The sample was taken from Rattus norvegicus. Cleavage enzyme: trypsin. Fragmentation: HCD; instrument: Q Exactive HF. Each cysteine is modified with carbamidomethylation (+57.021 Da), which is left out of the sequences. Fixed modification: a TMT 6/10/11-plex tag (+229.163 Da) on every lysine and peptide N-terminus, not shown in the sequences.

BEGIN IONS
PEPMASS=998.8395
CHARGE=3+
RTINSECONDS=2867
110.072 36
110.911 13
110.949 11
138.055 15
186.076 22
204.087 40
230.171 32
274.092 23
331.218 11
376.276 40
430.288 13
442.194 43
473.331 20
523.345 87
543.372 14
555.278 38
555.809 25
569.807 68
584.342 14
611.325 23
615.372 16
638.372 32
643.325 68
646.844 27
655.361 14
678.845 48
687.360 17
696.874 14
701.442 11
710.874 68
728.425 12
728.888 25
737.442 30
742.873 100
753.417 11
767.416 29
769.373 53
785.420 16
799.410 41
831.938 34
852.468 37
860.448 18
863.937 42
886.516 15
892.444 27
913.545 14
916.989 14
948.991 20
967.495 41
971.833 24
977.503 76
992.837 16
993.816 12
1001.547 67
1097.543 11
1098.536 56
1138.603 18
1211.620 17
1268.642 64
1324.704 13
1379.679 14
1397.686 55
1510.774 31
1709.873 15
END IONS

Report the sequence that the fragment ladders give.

The neutral mass calculated from the precursor m/z 998.8395 and charge 3+ is 2993.497 Da.

Take water plus a proton (19.018) as the start and read the y series from the C-terminus:
y1 376.276: +357.258 = K(+229.16)
y2 523.345: +147.069 = F
y3 638.372: +115.027 = D
y4 737.442: +99.070 = V
y5 852.468: +115.026 = D
y6 967.495: +115.027 = D
y7 1098.536: +131.041 = M
y8 1211.620: +113.084 = L/I
y9 1268.642: +57.022 = G
y10 1397.686: +129.044 = E
y11 1510.774: +113.088 = L/I
y13 1709.873: +199.099 = a gap that may be A + Q (this step gives no order)
MH+ - last y ion: 1284.63 = a stretch of undetermined residues

b series, N-terminal end first, starting from the mass of a proton (1.007):
b1 331.218: +330.211 = T with the terminal +229.16
b2 430.288: +99.070 = V
b3 543.372: +113.084 = L/I
b5 701.442: +158.070 = a gap that may be A + S, or G + T (this step gives no order)
b7 886.516: +185.074 = a gap that may be A + N, or G + Q (this step gives no order)
b8 1001.547: +115.031 = D
b9 1138.603: +137.056 = H

The complement of y 1709.873 lies 147.04 from b 1138.603: M(+15.99)

These steps get as far as TVL[gap 158.070][gap 185.074]DHM(ox)[gap 199.099]LEGLMDDVDFK, leaving the gaps open. Mass does not tell L from I, so L stands for either.

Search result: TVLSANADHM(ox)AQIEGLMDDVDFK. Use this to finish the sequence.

SA accounts for the 158.070 gap (calc. 158.069).
NA accounts for the 185.074 gap (calc. 185.080).
AQ accounts for the 199.099 gap (calc. 199.096).
The peptide's calculated mass is 2993.488 Da.

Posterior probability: 99%
Labelled peaks:
mz,ion
742.873,b12(2+)
523.345,y2
977.503,prec-64(3+)
569.807,b9(2+)
643.325,b10(2+)
1001.547,b8
1268.642,y9
1098.536,y7
1397.686,y10
678.845,b11(2+)
863.937,b14(2+)
799.410,b13(2+)
967.495,y6
376.276,y1
852.468,y5
110.072,Imm-H
638.372,y3
230.171,intact tag
1510.774,y11
737.442,y4
892.444,b15(2+)
948.991,b16(2+)
1138.603,b9
1211.620,y8
992.837,prec-18(3+)
886.516,b7
1709.873,y13
543.372,b3
1379.679,y10-18
430.288,b2
331.218,b1
701.442,b5